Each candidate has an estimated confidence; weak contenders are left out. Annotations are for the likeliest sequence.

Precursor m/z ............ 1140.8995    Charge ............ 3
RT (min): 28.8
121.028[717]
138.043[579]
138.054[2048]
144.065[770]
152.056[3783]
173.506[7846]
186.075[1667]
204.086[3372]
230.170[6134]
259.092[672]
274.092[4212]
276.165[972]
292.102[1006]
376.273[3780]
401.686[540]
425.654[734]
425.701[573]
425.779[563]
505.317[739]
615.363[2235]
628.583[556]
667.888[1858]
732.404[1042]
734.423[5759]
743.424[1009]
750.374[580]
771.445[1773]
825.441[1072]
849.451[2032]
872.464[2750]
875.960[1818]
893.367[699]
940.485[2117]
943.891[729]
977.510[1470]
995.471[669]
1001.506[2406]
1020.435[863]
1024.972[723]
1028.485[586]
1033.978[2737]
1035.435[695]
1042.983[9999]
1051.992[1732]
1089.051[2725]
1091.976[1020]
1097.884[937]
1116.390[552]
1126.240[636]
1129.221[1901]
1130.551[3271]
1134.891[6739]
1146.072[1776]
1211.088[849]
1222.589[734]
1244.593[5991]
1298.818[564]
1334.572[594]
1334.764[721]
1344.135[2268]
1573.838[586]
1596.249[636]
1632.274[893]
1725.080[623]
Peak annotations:
- 376.273: y1 +K[TMT6plex]
- 505.317: y2 +E
- 734.423: y4 +TQ
- 849.451: y5 +D
- 977.510: y6 +Q
- 1334.764: y7 +K[TMT6plex]
- 667.888: y7^2
- 732.404: y8^2 +E
- 825.441: y10^2 +GE
- 875.960: y11^2 +T
- 940.485: y12^2 +E
- 1089.051: y15^2 +PAE
- 1146.072: y16^2 +N
- 1097.884: y22^3
- 615.363: b3 +[Acetyl]-SQK[TMT6plex]
- 743.424: b4 +Q
- 872.464: b5 +E
- 1001.506: b6 +E
- 1130.551: b7 +E
- 1244.593: b8 +N
- 1222.589: b17^2
- 1344.135: b19^2 +QD
- 1134.891: prec-18^3
- 259.092: EE internal
- 230.170: intact tag
Best hit: [Acetyl]-SQK[TMT6plex]QEEENPAEETGEEK[TMT6plex]QDTQEK[TMT6plex]
Est. probability: 99%
Other candidates: none close
Mods: acetylation on the N-terminus, a TMT 6/10/11-plex tag on K3, a TMT 6/10/11-plex tag on K17 and a TMT 6/10/11-plex tag on K23; Molecular formula: C133[13C]12H233N34[15N]3O57; Mass error: -0.5 ppm; Share of listed intensity explained: 51%; Backbone bonds with an ion: 17 of 22; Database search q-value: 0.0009; From protein: Alpha-endosulfine (ENSA, O43768); Protein positions: 2-24; Neutral mass: 3419.677 Da; Order taken from the database: Q2-K3, P9-E11, G14-E15, T20-Q21

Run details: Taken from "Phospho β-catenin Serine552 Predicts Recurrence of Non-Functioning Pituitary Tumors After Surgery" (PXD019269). Source species: Homo sapiens. Recorded for this sample: material: pituitary tumour tissue; clinical group: non-functioning pituitary tumour; extract: TiO2 phosphopeptide enrichment; tmt channels: non-invasive/non-recurrent (126), invasive (127, 129), recurrent (130); fraction: bRPLC fraction 3. Proteins were cut into peptides with trypsin. Spectra from LTQ Orbitrap, fragmentation method HCD.